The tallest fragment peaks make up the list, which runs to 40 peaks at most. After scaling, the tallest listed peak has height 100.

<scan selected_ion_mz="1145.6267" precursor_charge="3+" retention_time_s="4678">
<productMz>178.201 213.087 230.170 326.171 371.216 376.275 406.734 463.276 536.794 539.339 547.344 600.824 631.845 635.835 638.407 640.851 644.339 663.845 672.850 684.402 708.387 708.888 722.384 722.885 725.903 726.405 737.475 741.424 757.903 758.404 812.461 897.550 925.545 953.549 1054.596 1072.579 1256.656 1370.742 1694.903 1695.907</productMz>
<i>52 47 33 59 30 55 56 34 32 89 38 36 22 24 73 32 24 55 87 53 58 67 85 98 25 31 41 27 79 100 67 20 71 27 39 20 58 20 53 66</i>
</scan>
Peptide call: [TMT6plex]-GLFHGAIM[Oxidation]QSGVALLPDLISDTSEVVYK[TMT6plex] (99%)
Mods: a TMT 6/10/11-plex tag on the N-terminus, oxidation on M8 and a TMT 6/10/11-plex tag on K28 | Elemental formula: C150[13C]8H254N34[15N]2O46S | Matched intensity: 83% | Cleavages seen: 19 of 27 | Protein: Pyrethroid hydrolase Ces2a (Ces2a, Q8QZR3) | Neutral mass: 3433.858 Da | Residues whose order the peaks leave open: G1-F3, P16-I19, S20-D21, S23-E24
Assignments:
* 376.275 = y1
* 539.339 = y2
* 638.407 = y3
* 737.475 = y4
* 953.549 = y6
* 1054.596 = y7
* 1256.656 = y9
* 1694.903 = y13
* 547.344 = b3
* 684.402 = b4
* 741.424 = b5
* 371.216 = b5++
* 812.461 = b6
* 406.734 = b6++
* 925.545 = b7
* 463.276 = b7++
* 1072.579 = b8
* 536.794 = b8++
* 600.824 = b9++
* 644.339 = b10++
* 672.850 = b11++
* 722.384 = b12++
* 757.903 = b13++
* 663.845 = b11-H2O++
* 897.550 = a7
* 213.087 = internal PD
* 326.171 = internal LPD
* 230.170 = intact tag
* 722.885 = b12++ M+1
* 758.404 = b13++ M+1
* 1695.907 = y13 M+1

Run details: The origin of the sample is Mus musculus. Sample details: run type: fraction series; material: liver; genotype: Hlcs floxed; time: 24 h fasted; tmt mix: eGFP-injected control and iCre-injected Hlcs liver knockout; fraction: 11. Proteins were proteolysed with trypsin. Fragment spectra were generated by HCD and measured on Orbitrap Fusion Lumos.